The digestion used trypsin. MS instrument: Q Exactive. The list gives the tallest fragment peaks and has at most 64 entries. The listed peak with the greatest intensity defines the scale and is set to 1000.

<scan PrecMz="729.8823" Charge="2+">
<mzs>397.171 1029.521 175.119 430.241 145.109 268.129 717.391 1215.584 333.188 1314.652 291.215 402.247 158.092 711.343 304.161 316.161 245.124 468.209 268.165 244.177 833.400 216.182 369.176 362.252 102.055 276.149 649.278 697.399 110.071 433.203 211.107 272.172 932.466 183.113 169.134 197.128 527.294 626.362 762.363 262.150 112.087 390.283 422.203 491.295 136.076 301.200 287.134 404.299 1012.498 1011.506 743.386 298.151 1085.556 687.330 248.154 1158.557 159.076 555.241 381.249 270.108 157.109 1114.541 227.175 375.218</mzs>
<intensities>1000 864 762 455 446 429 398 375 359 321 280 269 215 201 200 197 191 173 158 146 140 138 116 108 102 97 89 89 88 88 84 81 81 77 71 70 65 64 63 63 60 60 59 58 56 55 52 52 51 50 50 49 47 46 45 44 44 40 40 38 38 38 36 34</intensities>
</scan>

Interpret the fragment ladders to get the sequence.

The precursor at m/z 729.8823 with charge 2+ has a neutral mass of 1457.750 Da.

y ladder, read from the C-terminal end, beginning with water plus a proton (19.018):
y1 175.119: +156.101 = R
y2 304.161: +129.042 = E
y3 433.203: +129.042 = E
y5 649.278: +216.075 = possibly D + T, or E + S (order not shown)
y6 762.363: +113.085 = L/I
y7 833.400: +71.037 = A
y8 932.466: +99.066 = V
y9 1029.521: +97.055 = P
y10 1158.557: +129.036 = E
y11 1215.584: +57.027 = G
Difference between MH+ and the last y ion: 243.17 = V with the terminal +144.10

Starting from a proton (1.007), the b series reads from the N-terminus:
b1 244.177: +243.170 = V with the terminal +144.10
b2 301.200: +57.023 = G
b3 430.241: +129.041 = E
b4 527.294: +97.053 = P
b5 626.362: +99.068 = V
b6 697.399: +71.037 = A

Reading, N- to C-terminus: [iTRAQ4plex]-VGEPVAL[216.075]EER (unresolved stretches are given as masses). Mass does not tell L from I, so L stands for either.

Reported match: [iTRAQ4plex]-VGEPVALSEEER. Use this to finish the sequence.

SE weighs 216.075, for the gap of 216.075.
The peptide's calculated mass is 1457.748 Da.

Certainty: 0.99
What each peak is: y1 at 175.119; y2 at 304.161; y3 at 433.203; y5 at 649.278; y6 at 762.363; y7 at 833.400; y8 at 932.466; y9 at 1029.521; y10 at 1158.557; y11 at 1215.584; b1 at 244.177; b2 at 301.200; b3 at 430.241; b4 at 527.294; b5 at 626.362; b6 at 697.399; y1-H2O at 157.109; y1-NH3 at 158.092; y2-NH3 at 287.134; y9-H2O at 1011.506; y9-NH3 at 1012.498; a1 at 216.182; a3 at 402.247; int PV-CO at 169.134; int PV at 197.128; int PVA at 268.165; int PVAL at 381.249; immonium E at 102.055; immonium R-NH3 at 112.087; intact tag at 145.109